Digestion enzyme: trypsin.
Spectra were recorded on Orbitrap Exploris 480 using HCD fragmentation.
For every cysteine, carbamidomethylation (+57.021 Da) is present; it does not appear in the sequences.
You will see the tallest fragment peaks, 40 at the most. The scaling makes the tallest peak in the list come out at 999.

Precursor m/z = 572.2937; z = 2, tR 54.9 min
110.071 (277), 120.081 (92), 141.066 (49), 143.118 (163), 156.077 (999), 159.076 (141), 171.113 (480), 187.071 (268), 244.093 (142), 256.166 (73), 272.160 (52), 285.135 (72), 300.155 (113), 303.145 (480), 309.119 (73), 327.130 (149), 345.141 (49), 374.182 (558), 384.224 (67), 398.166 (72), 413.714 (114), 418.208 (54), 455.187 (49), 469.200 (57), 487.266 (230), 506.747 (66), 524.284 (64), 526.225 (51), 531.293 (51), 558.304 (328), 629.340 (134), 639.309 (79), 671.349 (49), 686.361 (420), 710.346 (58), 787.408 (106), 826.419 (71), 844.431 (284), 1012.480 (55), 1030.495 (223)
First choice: LGEGTGAAIAFH
Chance of being right: 99%
Competing matches: none close
Modified residues: none
Molecular formula: C51H78N14O16
Calculated mass: 1142.5720 Da
Cleavages seen: 11 of 11
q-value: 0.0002
Measured neutral mass: 1142.573 Da
Residues the ladder does not order: none
Ion assignments: 110.071 (Imm-H), 120.081 (Imm-F), 141.066 (internal-GT-H2O), 143.118 (a2+), 156.077 (y1+), 159.076 (internal-GT), 171.113 (b2+), 187.071 (internal-GE), 244.093 (internal-GEG), 256.166 (internal-AAI), 272.160 (a3+), 285.135 (y2-H2O+), 300.155 (b3+), 303.145 (y2+), 345.141 (internal-GEGT), 374.182 (y3+), 413.714 (y9-H2O++), 487.266 (y4+), 506.747 (y11-H2O++), 558.304 (y5+), 629.340 (y6+), 639.309 (b8-H2O+), 686.361 (y7+), 787.408 (y8+), 826.419 (y9-H2O+), 844.431 (y9+), 1012.480 (y11-H2O+), 1030.495 (y11+)